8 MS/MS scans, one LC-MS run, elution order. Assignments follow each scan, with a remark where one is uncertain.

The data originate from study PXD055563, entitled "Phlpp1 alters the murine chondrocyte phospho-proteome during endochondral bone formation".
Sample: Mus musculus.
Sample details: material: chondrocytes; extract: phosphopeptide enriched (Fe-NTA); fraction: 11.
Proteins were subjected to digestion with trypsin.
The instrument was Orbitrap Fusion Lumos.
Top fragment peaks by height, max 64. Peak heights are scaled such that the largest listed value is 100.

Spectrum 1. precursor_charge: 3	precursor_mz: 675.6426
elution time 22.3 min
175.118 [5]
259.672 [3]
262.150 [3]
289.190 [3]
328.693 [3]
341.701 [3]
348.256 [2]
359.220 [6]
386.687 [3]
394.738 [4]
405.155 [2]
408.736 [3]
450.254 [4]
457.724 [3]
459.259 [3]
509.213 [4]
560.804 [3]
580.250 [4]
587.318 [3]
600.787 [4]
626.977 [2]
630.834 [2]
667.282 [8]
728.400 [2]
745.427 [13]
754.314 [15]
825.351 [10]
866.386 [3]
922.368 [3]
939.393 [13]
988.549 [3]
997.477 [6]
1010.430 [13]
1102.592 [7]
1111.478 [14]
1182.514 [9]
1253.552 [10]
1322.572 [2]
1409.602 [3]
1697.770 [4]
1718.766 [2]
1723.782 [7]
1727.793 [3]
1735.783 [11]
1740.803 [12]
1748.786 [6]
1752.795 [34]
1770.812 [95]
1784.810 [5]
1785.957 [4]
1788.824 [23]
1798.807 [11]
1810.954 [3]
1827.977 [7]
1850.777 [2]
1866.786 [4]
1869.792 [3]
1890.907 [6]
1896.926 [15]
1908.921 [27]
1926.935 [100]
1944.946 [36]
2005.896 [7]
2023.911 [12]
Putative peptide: [TMTpro]-GRSS[Phospho]AATANASSASC[Carbamidomethyl]SR
Assignment confidence: likely, 70%
Not ruled out: [TMTpro]-GRS[Phospho]SAATANASSASC[Carbamidomethyl]SR, long shot, 25%
Marked peaks (top candidate):
175.118 [5] [y1]
259.672 [3] [b2(2+)]
262.150 [3] [y2]
289.190 [3] [?]
328.693 [3] [?]
341.701 [3] [?]
348.256 [2] [?]
359.220 [6] [?]
386.687 [3] [b4(2+)]
394.738 [4] [?]
405.155 [2] [y3-NH3]
408.736 [3] [b6-H3PO4(2+)]
450.254 [4] [?]
457.724 [3] [b6(2+)]
459.259 [3] [b7-H3PO4(2+)]
509.213 [4] [y4]
560.804 [3] [?]
580.250 [4] [y5]
587.318 [3] [b10-H3PO4(2+)]
600.787 [4] [b9(2+)]
626.977 [2] [?]
630.834 [2] [b11-H3PO4(2+)]
667.282 [8] [y6]
728.400 [2] [?]
745.427 [13] [b5-H3PO4]
754.314 [15] [y7]
825.351 [10] [y8]
866.386 [3] [?]
922.368 [3] [y9-NH3]
939.393 [13] [y9]
988.549 [3] [b8-H3PO4]
997.477 [6] [b7-H2O]
1010.430 [13] [y10]
1102.592 [7] [b9-H3PO4]
1111.478 [14] [y11]
1182.514 [9] [y12]
1253.552 [10] [y13]
1322.572 [2] [y14-H3PO4]
1409.602 [3] [y15-H3PO4]
1697.770 [4] [?]
1718.766 [2] [?]
1723.782 [7] [?]
1727.793 [3] [?]
1735.783 [11] [?]
1740.803 [12] [?]
1748.786 [6] [?]
1752.795 [34] [?]
1770.812 [95] [?]
1784.810 [5] [?]
1785.957 [4] [?]
1788.824 [23] [?]
1798.807 [11] [?]
1810.954 [3] [?]
1827.977 [7] [?]
1850.777 [2] [?]
1866.786 [4] [?]
1869.792 [3] [?]
1890.907 [6] [?]
1896.926 [15] [?]
1908.921 [27] [?]
1926.935 [100] [?]
1944.946 [36] [?]
2005.896 [7] [?]
2023.911 [12] [?]

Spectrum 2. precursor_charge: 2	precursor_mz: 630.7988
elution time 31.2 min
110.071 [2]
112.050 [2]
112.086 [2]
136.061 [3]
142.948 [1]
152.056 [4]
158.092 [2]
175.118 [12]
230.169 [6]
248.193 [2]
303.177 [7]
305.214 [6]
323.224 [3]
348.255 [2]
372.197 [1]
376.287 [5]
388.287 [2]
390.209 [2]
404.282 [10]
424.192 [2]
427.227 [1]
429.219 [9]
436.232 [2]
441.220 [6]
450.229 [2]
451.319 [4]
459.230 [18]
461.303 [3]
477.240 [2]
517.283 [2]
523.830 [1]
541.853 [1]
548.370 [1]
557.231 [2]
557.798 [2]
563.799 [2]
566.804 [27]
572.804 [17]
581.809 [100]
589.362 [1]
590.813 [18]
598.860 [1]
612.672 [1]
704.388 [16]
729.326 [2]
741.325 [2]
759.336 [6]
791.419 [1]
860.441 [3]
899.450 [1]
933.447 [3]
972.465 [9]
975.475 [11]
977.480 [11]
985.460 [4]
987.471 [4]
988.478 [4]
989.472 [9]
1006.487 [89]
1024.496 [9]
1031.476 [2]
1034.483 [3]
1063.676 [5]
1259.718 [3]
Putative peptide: [TMTpro]-VGAGDSS[Phospho]GAR
Assignment confidence: very likely, 85%
Not ruled out: [TMTpro]-VGAGDS[Phospho]SGAR, long shot, 10%
Precursor error: -0.1 ppm | Bond coverage: 7 of 9
Marked peaks (top candidate):
110.071 [2] [?]
112.050 [2] [?]
112.086 [2] [Imm-R-NH3]
136.061 [3] [?]
142.948 [1] [?]
152.056 [4] [?]
158.092 [2] [y1-NH3]
175.118 [12] [y1]
230.169 [6] [?]
248.193 [2] [?]
303.177 [7] [y3]
305.214 [6] [tag ion]
323.224 [3] [?]
348.255 [2] [?]
372.197 [1] [y4-H3PO4]
376.287 [5] [a1]
388.287 [2] [?]
390.209 [2] [?]
404.282 [10] [b1]
424.192 [2] [?]
427.227 [1] [?]
429.219 [9] [?]
436.232 [2] [?]
441.220 [6] [?]
450.229 [2] [?]
451.319 [4] [?]
459.230 [18] [y5-H3PO4]
461.303 [3] [b2]
477.240 [2] [?]
517.283 [2] [?]
523.830 [1] [?]
541.853 [1] [?]
548.370 [1] [?]
557.231 [2] [?]
557.798 [2] [?]
563.799 [2] [?]
566.804 [27] [?]
572.804 [17] [?]
581.809 [100] [parent-H3PO4(2+)]
589.362 [1] [b4]
590.813 [18] [?]
598.860 [1] [?]
612.672 [1] [?]
704.388 [16] [b5]
729.326 [2] [?]
741.325 [2] [?]
759.336 [6] [y9-H3PO4]
791.419 [1] [b6]
860.441 [3] [b7-H3PO4]
899.450 [1] [?]
933.447 [3] [?]
972.465 [9] [?]
975.475 [11] [?]
977.480 [11] [?]
985.460 [4] [?]
987.471 [4] [?]
988.478 [4] [?]
989.472 [9] [?]
1006.487 [89] [?]
1024.496 [9] [?]
1031.476 [2] [?]
1034.483 [3] [?]
1063.676 [5] [?]
1259.718 [3] [?]

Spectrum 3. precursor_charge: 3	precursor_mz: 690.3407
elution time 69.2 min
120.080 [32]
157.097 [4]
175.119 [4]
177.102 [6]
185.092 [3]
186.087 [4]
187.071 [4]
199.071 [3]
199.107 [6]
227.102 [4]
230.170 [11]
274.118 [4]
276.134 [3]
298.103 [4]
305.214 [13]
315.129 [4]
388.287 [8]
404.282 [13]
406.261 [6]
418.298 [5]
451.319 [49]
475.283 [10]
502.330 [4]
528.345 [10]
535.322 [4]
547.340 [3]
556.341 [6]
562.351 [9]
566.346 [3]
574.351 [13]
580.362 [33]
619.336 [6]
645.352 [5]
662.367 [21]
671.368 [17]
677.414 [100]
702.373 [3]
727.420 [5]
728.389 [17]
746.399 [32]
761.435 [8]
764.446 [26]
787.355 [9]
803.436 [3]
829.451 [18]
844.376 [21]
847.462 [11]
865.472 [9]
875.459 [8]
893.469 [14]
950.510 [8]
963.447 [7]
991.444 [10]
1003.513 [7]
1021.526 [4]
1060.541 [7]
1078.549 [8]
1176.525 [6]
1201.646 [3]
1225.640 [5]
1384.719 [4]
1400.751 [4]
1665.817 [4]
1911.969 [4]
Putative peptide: [TMTpro]-TS[Phospho]VDGFQGESPEK[TMTpro]
Assignment confidence: near certain, 98%
Not ruled out: nothing close
Precursor error: -0.4 ppm | Bond coverage: 10 of 12
Marked peaks:
120.080 [32] [Imm-F]
157.097 [4] [int SP-CO]
175.119 [4] [?]
177.102 [6] [?]
185.092 [3] [int SP]
186.087 [4] [int QG]
187.071 [4] [int GE]
199.071 [3] [?]
199.107 [6] [int PE-CO]
227.102 [4] [int PE]
230.170 [11] [?]
274.118 [4] [?]
276.134 [3] [int FQ]
298.103 [4] [?]
305.214 [13] [tag ion]
315.129 [4] [int QGE]
388.287 [8] [?]
404.282 [13] [?]
406.261 [6] [b1]
418.298 [5] [?]
451.319 [49] [y1]
475.283 [10] [b2-H3PO4]
502.330 [4] [?]
528.345 [10] [?]
535.322 [4] [?]
547.340 [3] [?]
556.341 [6] [?]
562.351 [9] [y2-H2O]
566.346 [3] [?]
574.351 [13] [b3-H3PO4]
580.362 [33] [y2]
619.336 [6] [?]
645.352 [5] [?]
662.367 [21] [?]
671.368 [17] [?]
677.414 [100] [y3]
702.373 [3] [?]
727.420 [5] [?]
728.389 [17] [?]
746.399 [32] [b5-H3PO4]
761.435 [8] [?]
764.446 [26] [y4]
787.355 [9] [b4]
803.436 [3] [?]
829.451 [18] [?]
844.376 [21] [b5]
847.462 [11] [?]
865.472 [9] [?]
875.459 [8] [?]
893.469 [14] [b6-H3PO4]
950.510 [8] [y6]
963.447 [7] [a6]
991.444 [10] [b6]
1003.513 [7] [?]
1021.526 [4] [b7-H3PO4]
1060.541 [7] [?]
1078.549 [8] [?]
1176.525 [6] [b8]
1201.646 [3] [?]
1225.640 [5] [y8]
1384.719 [4] [?]
1400.751 [4] [?]
1665.817 [4] [?]
1911.969 [4] [?]

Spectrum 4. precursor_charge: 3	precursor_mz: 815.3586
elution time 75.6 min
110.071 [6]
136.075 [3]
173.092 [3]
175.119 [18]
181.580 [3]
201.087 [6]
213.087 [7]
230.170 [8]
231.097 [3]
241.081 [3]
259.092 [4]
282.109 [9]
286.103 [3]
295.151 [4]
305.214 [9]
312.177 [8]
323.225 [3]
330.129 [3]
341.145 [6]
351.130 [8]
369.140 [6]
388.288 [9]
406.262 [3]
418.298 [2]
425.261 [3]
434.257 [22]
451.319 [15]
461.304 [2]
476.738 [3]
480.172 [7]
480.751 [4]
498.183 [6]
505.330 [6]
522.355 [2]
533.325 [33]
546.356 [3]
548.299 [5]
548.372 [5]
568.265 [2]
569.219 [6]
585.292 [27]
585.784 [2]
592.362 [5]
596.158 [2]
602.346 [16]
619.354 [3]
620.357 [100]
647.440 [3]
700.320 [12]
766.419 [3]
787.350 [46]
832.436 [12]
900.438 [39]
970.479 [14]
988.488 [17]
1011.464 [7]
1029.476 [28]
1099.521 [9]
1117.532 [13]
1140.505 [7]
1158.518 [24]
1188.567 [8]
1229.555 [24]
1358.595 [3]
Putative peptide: [TMTpro]-EVSPDSS[Phospho]EAEELSDC[Carbamidomethyl]LHR
Assignment confidence: toss-up, 55%
Not ruled out: [TMTpro]-EVSPDS[Phospho]SEAEELSDC[Carbamidomethyl]LHR, toss-up, 45%
Marked peaks (top candidate):
110.071 [6] [Imm-H]
136.075 [3] [?]
173.092 [3] [int EA-CO]
175.119 [18] [y1]
181.580 [3] [?]
201.087 [6] [int EA]
213.087 [7] [int PD]
230.170 [8] [?]
231.097 [3] [int EE-CO]
241.081 [3] [int EE-H2O]
259.092 [4] [int EE]
282.109 [9] [?]
286.103 [3] [?]
295.151 [4] [y2-NH3]
305.214 [9] [tag ion]
312.177 [8] [y2]
323.225 [3] [?]
330.129 [3] [int EAE]
341.145 [6] [?]
351.130 [8] [?]
369.140 [6] [?]
388.288 [9] [?]
406.262 [3] [a1]
418.298 [2] [?]
425.261 [3] [y3]
434.257 [22] [b1]
451.319 [15] [?]
461.304 [2] [?]
476.738 [3] [?]
480.172 [7] [?]
480.751 [4] [?]
498.183 [6] [?]
505.330 [6] [a2]
522.355 [2] [?]
533.325 [33] [b2]
546.356 [3] [?]
548.299 [5] [?]
548.372 [5] [?]
568.265 [2] [y4-NH3]
569.219 [6] [?]
585.292 [27] [y4]
585.784 [2] [?]
592.362 [5] [a3]
596.158 [2] [int PDSS[Phospho]E]
602.346 [16] [b3-H2O]
619.354 [3] [?]
620.357 [100] [b3]
647.440 [3] [?]
700.320 [12] [y5]
766.419 [3] [?]
787.350 [46] [y6]
832.436 [12] [b5]
900.438 [39] [y7]
970.479 [14] [?]
988.488 [17] [b7-H3PO4]
1011.464 [7] [y8-H2O]
1029.476 [28] [y8]
1099.521 [9] [?]
1117.532 [13] [b8-H3PO4]
1140.505 [7] [y9-H2O]
1158.518 [24] [y9]
1188.567 [8] [b9-H3PO4]
1229.555 [24] [y10]
1358.595 [3] [y11]

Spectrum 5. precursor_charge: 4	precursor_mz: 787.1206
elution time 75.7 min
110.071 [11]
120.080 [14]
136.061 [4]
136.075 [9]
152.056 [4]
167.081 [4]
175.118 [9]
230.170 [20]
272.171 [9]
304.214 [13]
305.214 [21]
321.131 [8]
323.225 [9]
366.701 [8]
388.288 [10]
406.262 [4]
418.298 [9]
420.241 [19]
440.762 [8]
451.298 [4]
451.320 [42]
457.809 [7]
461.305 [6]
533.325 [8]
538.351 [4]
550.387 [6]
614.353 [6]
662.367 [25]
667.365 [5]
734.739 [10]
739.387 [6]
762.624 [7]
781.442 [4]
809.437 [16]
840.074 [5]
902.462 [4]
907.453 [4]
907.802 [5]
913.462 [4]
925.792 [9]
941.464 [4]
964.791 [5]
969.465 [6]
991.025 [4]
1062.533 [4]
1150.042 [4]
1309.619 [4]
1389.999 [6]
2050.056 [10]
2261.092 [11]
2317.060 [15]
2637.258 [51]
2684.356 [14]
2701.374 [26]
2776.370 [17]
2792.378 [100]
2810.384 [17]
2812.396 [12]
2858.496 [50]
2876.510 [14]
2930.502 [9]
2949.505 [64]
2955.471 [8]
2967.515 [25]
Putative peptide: [TMTpro]-DLEFC[Carbamidomethyl]S[Phospho]T[Phospho]EEEK[TMTpro]ETGDRK[TMTpro]
Assignment confidence: very likely, 90%
Not ruled out: [TMTpro]-DLEFC[Carbamidomethyl]S[Phospho]TEEEK[TMTpro]ET[Phospho]GDRK[TMTpro], long shot, 5%
Precursor error: -0.4 ppm | Bond coverage: 8 of 16
Marked peaks (top candidate):
110.071 [11] [?]
120.080 [14] [Imm-F]
136.061 [4] [?]
136.075 [9] [?]
152.056 [4] [?]
167.081 [4] [?]
175.118 [9] [?]
230.170 [20] [?]
272.171 [9] [?]
304.214 [13] [y2(2+)]
305.214 [21] [tag ion]
321.131 [8] [?]
323.225 [9] [?]
366.701 [8] [?]
388.288 [10] [?]
406.262 [4] [?]
418.298 [9] [?]
420.241 [19] [b1]
440.762 [8] [y5(2+)]
451.298 [4] [?]
451.320 [42] [y1]
457.809 [7] [?]
461.305 [6] [?]
533.325 [8] [b2]
538.351 [4] [?]
550.387 [6] [?]
614.353 [6] [?]
662.367 [25] [b3]
667.365 [5] [?]
734.739 [10] [?]
739.387 [6] [?]
762.624 [7] [parent-H3PO4(4+)]
781.442 [4] [a4]
809.437 [16] [b4]
840.074 [5] [?]
902.462 [4] [?]
907.453 [4] [?]
907.802 [5] [?]
913.462 [4] [?]
925.792 [9] [?]
941.464 [4] [?]
964.791 [5] [?]
969.465 [6] [b5]
991.025 [4] [?]
1062.533 [4] [?]
1150.042 [4] [?]
1309.619 [4] [?]
1389.999 [6] [?]
2050.056 [10] [?]
2261.092 [11] [?]
2317.060 [15] [?]
2637.258 [51] [?]
2684.356 [14] [?]
2701.374 [26] [?]
2776.370 [17] [?]
2792.378 [100] [?]
2810.384 [17] [?]
2812.396 [12] [?]
2858.496 [50] [?]
2876.510 [14] [?]
2930.502 [9] [?]
2949.505 [64] [?]
2955.471 [8] [?]
2967.515 [25] [?]

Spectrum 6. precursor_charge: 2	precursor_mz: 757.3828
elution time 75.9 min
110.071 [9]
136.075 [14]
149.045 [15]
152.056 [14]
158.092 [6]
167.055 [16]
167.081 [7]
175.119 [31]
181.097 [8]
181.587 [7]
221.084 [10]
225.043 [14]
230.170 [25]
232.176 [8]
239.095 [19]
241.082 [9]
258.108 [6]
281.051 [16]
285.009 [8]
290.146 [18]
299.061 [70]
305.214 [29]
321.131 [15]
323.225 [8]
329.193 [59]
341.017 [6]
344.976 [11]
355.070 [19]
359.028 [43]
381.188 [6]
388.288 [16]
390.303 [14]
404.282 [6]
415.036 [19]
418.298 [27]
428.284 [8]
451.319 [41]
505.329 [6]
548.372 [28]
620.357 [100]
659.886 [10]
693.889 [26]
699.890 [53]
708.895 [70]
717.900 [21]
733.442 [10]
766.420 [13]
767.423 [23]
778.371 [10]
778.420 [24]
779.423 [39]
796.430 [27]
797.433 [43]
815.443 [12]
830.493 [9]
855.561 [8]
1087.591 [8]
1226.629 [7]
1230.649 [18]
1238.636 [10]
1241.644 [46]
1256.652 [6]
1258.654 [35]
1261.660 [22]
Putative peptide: [TMTpro]-ISDPLTSS[Phospho]PGR
Assignment confidence: likely, 75%
Not ruled out: [TMTpro]-ISDPLTS[Phospho]SPGR, long shot, 15%; [TMTpro]-ISDPLT[Phospho]SSPGR, long shot, 10%
Marked peaks (top candidate):
110.071 [9] [?]
136.075 [14] [?]
149.045 [15] [?]
152.056 [14] [?]
158.092 [6] [y1-NH3]
167.055 [16] [?]
167.081 [7] [?]
175.119 [31] [y1]
181.097 [8] [?]
181.587 [7] [?]
221.084 [10] [?]
225.043 [14] [?]
230.170 [25] [?]
232.176 [8] [?]
239.095 [19] [?]
241.082 [9] [?]
258.108 [6] [?]
281.051 [16] [?]
285.009 [8] [?]
290.146 [18] [?]
299.061 [70] [?]
305.214 [29] [tag ion]
321.131 [15] [?]
323.225 [8] [?]
329.193 [59] [y3]
341.017 [6] [?]
344.976 [11] [?]
355.070 [19] [?]
359.028 [43] [?]
381.188 [6] [?]
388.288 [16] [?]
390.303 [14] [a1]
404.282 [6] [?]
415.036 [19] [?]
418.298 [27] [b1]
428.284 [8] [?]
451.319 [41] [?]
505.329 [6] [b2]
548.372 [28] [?]
620.357 [100] [b3]
659.886 [10] [?]
693.889 [26] [?]
699.890 [53] [?]
708.895 [70] [?]
717.900 [21] [?]
733.442 [10] [?]
766.420 [13] [?]
767.423 [23] [?]
778.371 [10] [?]
778.420 [24] [?]
779.423 [39] [?]
796.430 [27] [y8-H3PO4]
797.433 [43] [?]
815.443 [12] [?]
830.493 [9] [b5]
855.561 [8] [?]
1087.591 [8] [b8-H3PO4]
1226.629 [7] [?]
1230.649 [18] [?]
1238.636 [10] [?]
1241.644 [46] [?]
1256.652 [6] [?]
1258.654 [35] [?]
1261.660 [22] [?]

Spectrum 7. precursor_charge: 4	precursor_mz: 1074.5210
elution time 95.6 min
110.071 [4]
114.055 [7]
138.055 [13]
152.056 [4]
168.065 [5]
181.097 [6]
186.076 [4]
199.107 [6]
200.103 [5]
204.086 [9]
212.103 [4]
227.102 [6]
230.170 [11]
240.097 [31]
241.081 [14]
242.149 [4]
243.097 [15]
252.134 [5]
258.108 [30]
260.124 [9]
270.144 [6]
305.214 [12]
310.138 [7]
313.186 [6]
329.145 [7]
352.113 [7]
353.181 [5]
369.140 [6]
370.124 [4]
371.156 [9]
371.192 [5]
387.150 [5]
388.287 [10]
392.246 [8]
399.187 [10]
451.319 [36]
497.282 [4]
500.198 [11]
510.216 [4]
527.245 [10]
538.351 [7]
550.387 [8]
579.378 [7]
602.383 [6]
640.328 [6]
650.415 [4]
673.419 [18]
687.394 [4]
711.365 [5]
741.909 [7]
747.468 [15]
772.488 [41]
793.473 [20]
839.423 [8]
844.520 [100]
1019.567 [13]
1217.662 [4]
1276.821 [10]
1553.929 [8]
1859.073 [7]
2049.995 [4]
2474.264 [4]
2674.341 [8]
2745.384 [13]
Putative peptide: [Acetyl]-AEQEPTAEQLAQIAAENEEDEHS[Phospho]VNYK[TMTpro]PPAQK[TMTpro]
Assignment confidence: toss-up, 55%
Not ruled out: [Acetyl]-AEQEPT[Phospho]AEQLAQIAAENEEDEHSVNYK[TMTpro]PPAQK[TMTpro], long shot, 35%
Marked peaks (top candidate):
110.071 [4] [Imm-H]
114.055 [7] [b1]
138.055 [13] [?]
152.056 [4] [?]
168.065 [5] [?]
181.097 [6] [?]
186.076 [4] [?]
199.107 [6] [?]
200.103 [5] [?]
204.086 [9] [?]
212.103 [4] [?]
227.102 [6] [?]
230.170 [11] [?]
240.097 [31] [?]
241.081 [14] [?]
242.149 [4] [?]
243.097 [15] [b2]
252.134 [5] [int PTA-H2O]
258.108 [30] [?]
260.124 [9] [?]
270.144 [6] [int PTA]
305.214 [12] [tag ion]
310.138 [7] [?]
313.186 [6] [int QLA]
329.145 [7] [int AEQ]
352.113 [7] [?]
353.181 [5] [int EQL-H2O]
369.140 [6] [int EQE-H2O]
370.124 [4] [?]
371.156 [9] [b3]
371.192 [5] [int EQL]
387.150 [5] [int EQE]
388.287 [10] [?]
392.246 [8] [?]
399.187 [10] [int EPTA]
451.319 [36] [y1]
497.282 [4] [?]
500.198 [11] [b4]
510.216 [4] [?]
527.245 [10] [int PTAEQ]
538.351 [7] [?]
550.387 [8] [?]
579.378 [7] [y2]
602.383 [6] [?]
640.328 [6] [int PTAEQL]
650.415 [4] [y3]
673.419 [18] [?]
687.394 [4] [?]
711.365 [5] [?]
741.909 [7] [?]
747.468 [15] [y4]
772.488 [41] [?]
793.473 [20] [?]
839.423 [8] [?]
844.520 [100] [y5]
1019.567 [13] [?]
1217.662 [4] [?]
1276.821 [10] [y6]
1553.929 [8] [y8]
1859.073 [7] [y11-H3PO4]
2049.995 [4] [?]
2474.264 [4] [?]
2674.341 [8] [?]
2745.384 [13] [?]

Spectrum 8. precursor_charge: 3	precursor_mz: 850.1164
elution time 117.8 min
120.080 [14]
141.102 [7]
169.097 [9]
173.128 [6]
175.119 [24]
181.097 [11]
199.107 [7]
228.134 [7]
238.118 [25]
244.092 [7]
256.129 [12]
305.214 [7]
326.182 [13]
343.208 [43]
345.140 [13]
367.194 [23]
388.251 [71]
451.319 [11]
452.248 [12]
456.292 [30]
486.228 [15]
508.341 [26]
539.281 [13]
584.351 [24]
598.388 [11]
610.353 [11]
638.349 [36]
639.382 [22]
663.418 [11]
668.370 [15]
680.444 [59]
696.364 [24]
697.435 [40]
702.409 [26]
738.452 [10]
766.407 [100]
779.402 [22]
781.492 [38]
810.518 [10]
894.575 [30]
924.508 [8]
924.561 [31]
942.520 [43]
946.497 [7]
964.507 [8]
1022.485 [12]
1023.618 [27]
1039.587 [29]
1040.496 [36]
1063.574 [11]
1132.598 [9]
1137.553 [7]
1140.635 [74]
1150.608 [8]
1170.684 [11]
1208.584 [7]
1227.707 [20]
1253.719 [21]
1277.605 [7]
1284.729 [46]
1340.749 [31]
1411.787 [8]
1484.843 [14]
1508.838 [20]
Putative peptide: [TMTpro]-T[Phospho]PLTQDPASITDNLLQLPAR
Assignment confidence: near certain, 99%
Not ruled out: nothing close
Precursor error: +0.1 ppm | Bond coverage: 15 of 19
Marked peaks:
120.080 [14] [?]
141.102 [7] [int PA-CO]
169.097 [9] [int PA]
173.128 [6] [?]
175.119 [24] [y1]
181.097 [11] [?]
199.107 [7] [?]
228.134 [7] [int NL]
238.118 [25] [int PAS-H2O]
244.092 [7] [int QD]
256.129 [12] [int PAS]
305.214 [7] [tag ion]
326.182 [13] [y3-NH3]
343.208 [43] [y3]
345.140 [13] [int TQD]
367.194 [23] [?]
388.251 [71] [?]
451.319 [11] [?]
452.248 [12] [?]
456.292 [30] [y4]
486.228 [15] [b1]
508.341 [26] [?]
539.281 [13] [?]
584.351 [24] [y5]
598.388 [11] [b3-H3PO4]
610.353 [11] [?]
638.349 [36] [?]
639.382 [22] [?]
663.418 [11] [?]
668.370 [15] [a3]
680.444 [59] [?]
696.364 [24] [b3]
697.435 [40] [y6]
702.409 [26] [?]
738.452 [10] [?]
766.407 [100] [?]
779.402 [22] [b4-H2O]
781.492 [38] [?]
810.518 [10] [y7]
894.575 [30] [?]
924.508 [8] [?]
924.561 [31] [y8]
942.520 [43] [b6-H3PO4]
946.497 [7] [?]
964.507 [8] [?]
1022.485 [12] [b6-H2O]
1023.618 [27] [?]
1039.587 [29] [y9]
1040.496 [36] [b6]
1063.574 [11] [?]
1132.598 [9] [?]
1137.553 [7] [b7]
1140.635 [74] [y10]
1150.608 [8] [?]
1170.684 [11] [?]
1208.584 [7] [b8]
1227.707 [20] [?]
1253.719 [21] [y11]
1277.605 [7] [b9-H2O]
1284.729 [46] [?]
1340.749 [31] [y12]
1411.787 [8] [y13]
1484.843 [14] [?]
1508.838 [20] [y14]
Further peaks fit a co-eluting peptide: [TMTpro]-M[Oxidation]SVQPTVSLGGFEITPPVVLR, charge 3, m/z 849.81; its peaks: b2 539.281, b3 638.349, y6 680.444, b4 766.407, y7 781.492, y8 894.575, b6 964.507, y9 1023.618, b7 1063.574, b8 1150.608, y10 1170.684, y11 1227.707, y12 1284.729, y14 1484.843